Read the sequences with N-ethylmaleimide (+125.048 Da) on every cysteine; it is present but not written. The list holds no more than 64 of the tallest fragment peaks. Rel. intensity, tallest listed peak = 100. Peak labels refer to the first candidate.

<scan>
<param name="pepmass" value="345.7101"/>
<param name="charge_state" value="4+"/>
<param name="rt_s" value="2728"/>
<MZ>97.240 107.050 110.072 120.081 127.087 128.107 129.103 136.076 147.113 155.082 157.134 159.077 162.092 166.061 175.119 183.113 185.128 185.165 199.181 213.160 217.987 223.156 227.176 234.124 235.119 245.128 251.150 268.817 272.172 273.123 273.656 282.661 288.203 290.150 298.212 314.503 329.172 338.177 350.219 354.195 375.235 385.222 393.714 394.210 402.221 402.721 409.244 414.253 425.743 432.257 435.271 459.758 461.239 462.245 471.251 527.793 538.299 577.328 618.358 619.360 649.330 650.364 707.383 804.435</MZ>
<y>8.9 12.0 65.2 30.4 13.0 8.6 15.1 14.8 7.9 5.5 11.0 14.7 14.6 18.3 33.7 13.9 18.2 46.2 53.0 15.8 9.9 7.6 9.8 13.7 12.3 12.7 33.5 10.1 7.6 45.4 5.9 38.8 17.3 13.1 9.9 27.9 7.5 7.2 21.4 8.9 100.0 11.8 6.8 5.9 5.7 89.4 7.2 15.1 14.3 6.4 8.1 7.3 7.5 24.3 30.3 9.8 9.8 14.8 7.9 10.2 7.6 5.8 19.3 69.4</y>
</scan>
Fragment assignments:
110.072  imm(H)
127.087  internal PG-28
155.082  internal PG
185.128  y(1)
185.165  internal IV-28
199.181  a(2)
213.160  internal IV
223.156  internal IH-28
227.176  b(2)
235.119  internal HP
251.150  internal IH
268.817  y(7)^3
273.656  y(4)-17^2
298.212  y(2)
314.503  y(8)^3
350.219  internal VIH
354.195  y(6)^2
385.222  y(10)^3
393.714  y(7)-18^2
394.210  y(7)-17^2
402.721  y(7)^2
435.271  y(3)
462.245  y(8)-18^2
471.251  y(8)^2
527.793  y(9)^2
577.328  y(10)^2
650.364  y(5)
707.383  y(6)
804.435  y(7)
Ranking:
  IIVIHPGSQHLR[Label:13C(6)15N(4)], probability 99%
Elemental formula: C56[13C]6H104N16[15N]4O15 | Theoretical neutral mass: 1378.8073 Da | Precursor mass error: +2.9 ppm | Intensity explained: 53% | Cleavages seen: 9 of 11 | Source protein: Actin-related protein 8 (Arp8, Q9VX09) | Species: Drosophila melanogaster | Order taken from the database: S8-Q9

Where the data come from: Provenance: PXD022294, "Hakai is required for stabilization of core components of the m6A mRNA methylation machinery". The sample was obtained from Drosophila melanogaster. The sample: strain: S2R+; material: cells; silac mix: Hakai knockdown (heavy) vs lacZ control knockdown (light), forward. Digestion of the proteins employed trypsin. Recorded with HCD fragmentation (instrument: Q Exactive Plus).